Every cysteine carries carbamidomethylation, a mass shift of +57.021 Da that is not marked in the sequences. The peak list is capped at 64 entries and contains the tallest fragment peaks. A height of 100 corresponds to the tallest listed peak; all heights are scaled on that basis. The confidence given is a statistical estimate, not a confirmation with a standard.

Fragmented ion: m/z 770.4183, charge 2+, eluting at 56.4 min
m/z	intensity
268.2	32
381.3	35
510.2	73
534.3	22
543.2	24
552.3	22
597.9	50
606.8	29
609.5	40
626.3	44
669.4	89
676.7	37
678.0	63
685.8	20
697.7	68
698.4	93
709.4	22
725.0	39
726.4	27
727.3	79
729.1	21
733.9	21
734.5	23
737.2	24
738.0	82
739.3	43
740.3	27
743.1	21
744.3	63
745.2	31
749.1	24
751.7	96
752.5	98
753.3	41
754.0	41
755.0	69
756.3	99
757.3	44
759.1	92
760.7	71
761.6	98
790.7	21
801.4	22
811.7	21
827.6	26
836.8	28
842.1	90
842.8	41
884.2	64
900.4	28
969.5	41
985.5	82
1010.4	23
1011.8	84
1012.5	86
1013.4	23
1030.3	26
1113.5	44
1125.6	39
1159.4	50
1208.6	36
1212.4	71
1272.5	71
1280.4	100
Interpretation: AINQQTGAFVEISR(+6)
Probability: 99%
Modified residues: a heavy SILAC label on R14; Calculated monoisotopic mass: 1538.8148 Da; Matched intensity: 20%; Precursor neutral mass: 1538.822 Da
Matched peaks: {"y2": 268.2, "y4": 510.2, "y6": 756.3, "y7": 827.6, "y9": 985.5, "y10": 1113.5, "b10": 1030.3, "b11": 1159.4, "b12": 1272.5, "precursor-H2O++": 761.6, "y6 iso1": 757.3}

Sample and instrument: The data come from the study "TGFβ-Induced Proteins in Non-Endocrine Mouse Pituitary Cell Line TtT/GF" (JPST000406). Source organism: Mus musculus. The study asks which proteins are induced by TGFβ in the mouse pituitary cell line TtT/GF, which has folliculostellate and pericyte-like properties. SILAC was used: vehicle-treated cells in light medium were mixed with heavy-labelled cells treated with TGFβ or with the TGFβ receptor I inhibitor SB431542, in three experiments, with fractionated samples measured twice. The enzyme used for digestion was trypsin. Recorded on LTQ Orbitrap. Low-resolution MS/MS; allow 0.5 m/z on fragment masses.